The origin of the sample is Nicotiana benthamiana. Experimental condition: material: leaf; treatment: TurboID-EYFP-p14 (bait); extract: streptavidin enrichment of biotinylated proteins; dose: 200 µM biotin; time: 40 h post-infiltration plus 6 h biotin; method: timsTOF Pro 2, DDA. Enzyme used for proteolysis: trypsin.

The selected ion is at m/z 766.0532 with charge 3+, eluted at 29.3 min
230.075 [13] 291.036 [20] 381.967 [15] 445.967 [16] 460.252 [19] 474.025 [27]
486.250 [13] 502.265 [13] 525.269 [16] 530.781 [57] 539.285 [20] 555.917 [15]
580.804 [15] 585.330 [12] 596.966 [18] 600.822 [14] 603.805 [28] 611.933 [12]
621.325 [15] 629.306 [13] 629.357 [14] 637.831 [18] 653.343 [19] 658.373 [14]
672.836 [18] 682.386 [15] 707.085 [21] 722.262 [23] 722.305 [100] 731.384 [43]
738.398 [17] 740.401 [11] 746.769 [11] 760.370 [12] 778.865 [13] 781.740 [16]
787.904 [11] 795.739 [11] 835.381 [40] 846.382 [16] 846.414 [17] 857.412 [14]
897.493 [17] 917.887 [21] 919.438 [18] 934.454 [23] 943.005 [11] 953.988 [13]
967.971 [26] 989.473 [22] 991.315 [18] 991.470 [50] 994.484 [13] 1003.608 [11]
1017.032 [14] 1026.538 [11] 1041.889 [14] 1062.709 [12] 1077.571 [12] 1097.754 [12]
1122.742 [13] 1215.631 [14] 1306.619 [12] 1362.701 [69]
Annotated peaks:
m/z 722.31: y6+
m/z 1362.70: b13+
m/z 991.47: y9+
m/z 731.38: b14++
m/z 835.38: y7+
m/z 603.81: b11++
m/z 967.97: y18-NH3++
m/z 934.45: y8+
m/z 539.29: b10++
m/z 460.25: b8++
m/z 653.34: b12++
m/z 672.84: b13-H2O++
m/z 760.37: parent-NH3+++
m/z 1077.57: b10+
m/z 1306.62: y12+
Possible identities:
1. TKDNVVYVASEVGVLPM[Oxidation]DESK (very likely)
PTMs: oxidation on M17
Molecular formula: C99H162N24O36S
Calculated mass: 2295.1304 Da
Error: +3.2 ppm
Share of listed intensity explained: 39%
Bonds covered: 8 of 20
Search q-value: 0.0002
Measured neutral mass: 2295.138 Da